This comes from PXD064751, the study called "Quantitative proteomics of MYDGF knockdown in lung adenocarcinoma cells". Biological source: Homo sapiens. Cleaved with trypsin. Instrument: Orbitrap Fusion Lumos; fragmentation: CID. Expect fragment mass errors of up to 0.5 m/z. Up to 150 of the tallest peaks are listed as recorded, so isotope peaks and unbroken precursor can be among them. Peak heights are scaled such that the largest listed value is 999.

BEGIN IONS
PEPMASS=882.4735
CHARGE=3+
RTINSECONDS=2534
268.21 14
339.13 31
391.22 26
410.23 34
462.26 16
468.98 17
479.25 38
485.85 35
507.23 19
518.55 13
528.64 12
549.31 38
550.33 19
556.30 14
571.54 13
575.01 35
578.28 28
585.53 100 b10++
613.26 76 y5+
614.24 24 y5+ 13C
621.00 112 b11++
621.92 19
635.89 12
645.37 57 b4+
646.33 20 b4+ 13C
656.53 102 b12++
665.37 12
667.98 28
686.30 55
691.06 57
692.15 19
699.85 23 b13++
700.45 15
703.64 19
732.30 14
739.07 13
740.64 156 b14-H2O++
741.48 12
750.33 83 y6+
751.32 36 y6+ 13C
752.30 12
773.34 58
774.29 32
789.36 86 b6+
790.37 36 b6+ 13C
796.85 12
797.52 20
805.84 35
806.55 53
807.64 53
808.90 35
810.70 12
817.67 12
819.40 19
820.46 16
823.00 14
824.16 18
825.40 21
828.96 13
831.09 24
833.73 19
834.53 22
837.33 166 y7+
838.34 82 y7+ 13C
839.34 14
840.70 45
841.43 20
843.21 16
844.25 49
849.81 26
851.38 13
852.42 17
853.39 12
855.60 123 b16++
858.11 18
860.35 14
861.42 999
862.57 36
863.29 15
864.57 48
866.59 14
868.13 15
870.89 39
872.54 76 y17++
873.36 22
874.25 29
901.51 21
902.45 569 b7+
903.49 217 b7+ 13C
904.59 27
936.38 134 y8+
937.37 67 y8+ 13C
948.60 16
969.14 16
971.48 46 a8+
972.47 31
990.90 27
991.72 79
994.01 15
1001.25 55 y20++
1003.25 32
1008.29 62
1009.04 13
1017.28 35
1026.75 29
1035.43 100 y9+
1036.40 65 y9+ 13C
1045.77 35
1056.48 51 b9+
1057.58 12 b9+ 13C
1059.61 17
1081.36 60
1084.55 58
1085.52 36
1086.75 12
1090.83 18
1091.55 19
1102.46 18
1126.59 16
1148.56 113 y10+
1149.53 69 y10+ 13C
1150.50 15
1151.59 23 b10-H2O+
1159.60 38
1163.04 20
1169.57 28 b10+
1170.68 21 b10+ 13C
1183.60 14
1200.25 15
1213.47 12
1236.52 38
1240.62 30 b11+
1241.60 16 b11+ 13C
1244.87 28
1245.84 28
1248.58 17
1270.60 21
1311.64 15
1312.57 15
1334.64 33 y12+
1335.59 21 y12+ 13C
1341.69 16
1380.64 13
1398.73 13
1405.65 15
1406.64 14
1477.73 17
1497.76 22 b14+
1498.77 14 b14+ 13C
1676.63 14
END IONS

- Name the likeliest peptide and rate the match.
  1. (+229.16)-VNSDSGIPGLAASVLVVSHGAYM(+15.99)R, probability 0.99

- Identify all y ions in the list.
  y5, y6, y7, y8, y9, y10, y12, y17 and y20.

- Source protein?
  Fructose-2,6-bisphosphatase TIGAR (TIGAR, Q9NQ88), residues 180 to 203.

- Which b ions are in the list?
  b4, b6, b7, b9, b10, b11, b12, b13, b14 and b16.